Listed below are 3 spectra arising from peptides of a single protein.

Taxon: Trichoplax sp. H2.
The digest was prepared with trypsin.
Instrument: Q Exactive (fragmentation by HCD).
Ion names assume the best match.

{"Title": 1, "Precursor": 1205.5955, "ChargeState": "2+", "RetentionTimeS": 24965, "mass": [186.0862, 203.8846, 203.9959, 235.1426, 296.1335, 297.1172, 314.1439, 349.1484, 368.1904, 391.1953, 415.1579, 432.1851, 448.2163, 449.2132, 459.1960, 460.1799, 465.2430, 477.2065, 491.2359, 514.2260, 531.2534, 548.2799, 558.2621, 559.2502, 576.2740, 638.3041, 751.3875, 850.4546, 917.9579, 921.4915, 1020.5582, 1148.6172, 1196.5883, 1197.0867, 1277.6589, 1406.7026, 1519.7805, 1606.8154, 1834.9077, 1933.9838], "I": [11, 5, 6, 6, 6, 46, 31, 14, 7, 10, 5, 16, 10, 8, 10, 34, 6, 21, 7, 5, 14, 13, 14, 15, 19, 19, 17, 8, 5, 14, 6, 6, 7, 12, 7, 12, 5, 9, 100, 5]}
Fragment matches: 491.24 (y4) | 638.30 (y5) | 751.39 (y6) | 850.45 (y7) | 921.49 (y8) | 1020.56 (y9) | 1148.62 (y10) | 1277.66 (y11) | 1406.70 (y12) | 1519.78 (y13) | 1606.82 (y14) | 1834.91 (y16) | 917.96 (y16^2) | 1933.98 (y17) | 186.09 (b2) | 314.14 (b3) | 477.21 (b4) | 576.27 (b5) | 296.13 (b3-H2O) | 297.12 (b3-NH3) | 459.20 (b4-H2O) | 460.18 (b4-NH3) | 558.26 (b5-H2O) | 559.25 (b5-NH3) | 449.21 (a4) | 548.28 (a5) | 1196.59 (precursor-H2O^2) | 1197.09 (precursor-NH3^2) | 349.15 (internal-GQY) | 391.20 (internal-QYV) | 448.22 (internal-GQYV)
Matches: {"QGQYVPMSIEEQVAVIFC[+57.0215]GVR": 0.99}

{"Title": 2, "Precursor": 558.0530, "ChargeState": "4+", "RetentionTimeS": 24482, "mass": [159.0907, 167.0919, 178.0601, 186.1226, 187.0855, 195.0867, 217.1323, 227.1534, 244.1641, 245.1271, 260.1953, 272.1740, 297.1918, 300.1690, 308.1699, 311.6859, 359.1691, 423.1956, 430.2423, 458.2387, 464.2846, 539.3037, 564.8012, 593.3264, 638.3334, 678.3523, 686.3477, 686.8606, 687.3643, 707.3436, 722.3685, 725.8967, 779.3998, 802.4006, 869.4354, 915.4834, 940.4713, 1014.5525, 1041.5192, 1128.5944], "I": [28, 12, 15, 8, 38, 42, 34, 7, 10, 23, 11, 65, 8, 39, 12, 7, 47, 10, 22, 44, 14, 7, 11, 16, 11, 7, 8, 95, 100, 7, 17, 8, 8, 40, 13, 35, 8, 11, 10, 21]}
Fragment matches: 260.20 (y2) | 464.28 (y4) | 593.33 (y5) | 722.37 (y6) | 869.44 (y7) | 940.47 (y8) | 1041.52 (y9) | 725.90 (y13^2) | 195.09 (b2) | 308.17 (b3) | 423.20 (b4) | 779.40 (b7) | 167.09 (a2)
Matches: {"GHLDKVEPAKITAFEEGFLK": 0.99}
Apparently also in the isolation window: LWPFNVIDEGTRPK (3+), giving 244.16 (y2) | 300.17 (b2) | 802.40 (y7) | 915.48 (y8) | 1014.55 (y9) | 1128.59 (y10)

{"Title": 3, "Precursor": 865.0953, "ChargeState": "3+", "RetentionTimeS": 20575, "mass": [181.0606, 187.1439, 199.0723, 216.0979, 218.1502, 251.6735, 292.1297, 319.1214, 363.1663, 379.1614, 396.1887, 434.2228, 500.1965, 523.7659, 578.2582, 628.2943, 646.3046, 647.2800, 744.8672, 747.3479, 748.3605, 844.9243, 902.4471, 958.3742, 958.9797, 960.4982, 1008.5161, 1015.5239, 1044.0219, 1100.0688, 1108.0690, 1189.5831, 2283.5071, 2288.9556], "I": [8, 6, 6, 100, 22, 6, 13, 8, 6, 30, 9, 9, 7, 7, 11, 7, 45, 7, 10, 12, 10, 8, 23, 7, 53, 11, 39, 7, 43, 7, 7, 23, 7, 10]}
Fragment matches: 218.15 (y2) | 434.22 (y4) | 646.30 (y6) | 747.35 (y7) | 744.87 (y13^2) | 844.92 (y15^2) | 902.45 (y16^2) | 958.98 (y17^2) | 1008.52 (y18^2) | 1044.02 (y19^2) | 1108.07 (y20^2) | 1189.58 (y21^2) | 216.10 (b2) | 379.16 (b3) | 578.26 (b5) | 628.29 (y6-H2O) | 199.07 (b2-NH3) | 292.13 (internal-YQ) | 363.17 (internal-YQA) | 500.20 (internal-PDSEA)
Matches: {"TNYQAVLDSIREQSQITPDSEAK": 0.99}

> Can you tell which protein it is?
ATP synthase subunit alpha (TRIADDRAFT_63713, B3RR48, Trichoplax adhaerens).

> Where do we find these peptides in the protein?
QGQYVPMSIEEQVAVIFCGVR (374-394), GHLDKVEPAKITAFEEGFLK (395-414), TNYQAVLDSIREQSQITPDSEAK (418-440).

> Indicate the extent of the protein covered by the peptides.
They account for 64 of the protein's 453 residues (14%).